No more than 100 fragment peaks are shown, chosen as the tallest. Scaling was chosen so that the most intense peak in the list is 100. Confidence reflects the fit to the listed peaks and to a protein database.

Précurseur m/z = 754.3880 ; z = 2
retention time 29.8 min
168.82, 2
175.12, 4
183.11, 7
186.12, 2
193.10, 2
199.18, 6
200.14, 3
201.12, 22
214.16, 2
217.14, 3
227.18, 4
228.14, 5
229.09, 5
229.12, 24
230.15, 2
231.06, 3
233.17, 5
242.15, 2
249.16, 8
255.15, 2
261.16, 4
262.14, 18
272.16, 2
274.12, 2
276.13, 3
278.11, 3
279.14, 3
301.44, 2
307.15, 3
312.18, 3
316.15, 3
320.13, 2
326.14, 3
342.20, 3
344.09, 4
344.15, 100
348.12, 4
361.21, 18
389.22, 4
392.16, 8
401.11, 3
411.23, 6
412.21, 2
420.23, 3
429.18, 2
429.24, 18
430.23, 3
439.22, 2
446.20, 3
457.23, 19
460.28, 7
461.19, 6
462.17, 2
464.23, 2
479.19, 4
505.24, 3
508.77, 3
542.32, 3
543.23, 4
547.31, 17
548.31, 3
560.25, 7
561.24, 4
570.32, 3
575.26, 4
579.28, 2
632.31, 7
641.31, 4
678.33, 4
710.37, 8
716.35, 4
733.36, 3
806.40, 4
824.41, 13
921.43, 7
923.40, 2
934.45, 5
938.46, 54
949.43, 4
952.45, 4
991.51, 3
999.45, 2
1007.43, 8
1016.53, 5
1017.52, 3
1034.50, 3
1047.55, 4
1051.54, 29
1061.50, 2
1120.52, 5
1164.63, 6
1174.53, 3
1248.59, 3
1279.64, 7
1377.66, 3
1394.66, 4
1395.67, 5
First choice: LDDLINNYSVVDK
Chance of being right: 0.99
Monoisotopic mass: 1506.7566 Da
Precursor error: +3.2 ppm
Bonds covered: 10 of 12
What each peak is:
199.18,int. LI-CO
200.14,int. IN-CO
201.12,a2
227.18,int. LI
228.14,int. IN
229.09,int. NN
229.12,b2
231.06,int. DD
262.14,y2
278.11,int. NY
316.15,a3
326.14,b3-H2O
342.20,int. DLI
344.15,b3
361.21,y3
392.16,int. NNY
429.24,a4
439.22,b4-H2O
457.23,b4
460.28,y4
479.19,int. NNYS
505.24,int. INNY
542.32,a5
547.31,y5
570.32,b5
710.37,y6
806.40,y7-H2O
824.41,y7
921.43,y8-NH3
938.46,y8
1051.54,y9
1164.63,y10
1377.66,y12-NH3

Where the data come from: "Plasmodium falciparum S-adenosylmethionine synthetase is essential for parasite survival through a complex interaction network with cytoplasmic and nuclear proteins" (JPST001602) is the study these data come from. Sample details: organism: Plasmodium falciparum; strain: NF54; extract: streptavidin pull-down of biotinylated proteins; method: nanoLC-MS/MS Orbitrap Exploris 480 DDA positive mode. Proteolytic enzyme: trypsin. These are HCD spectra.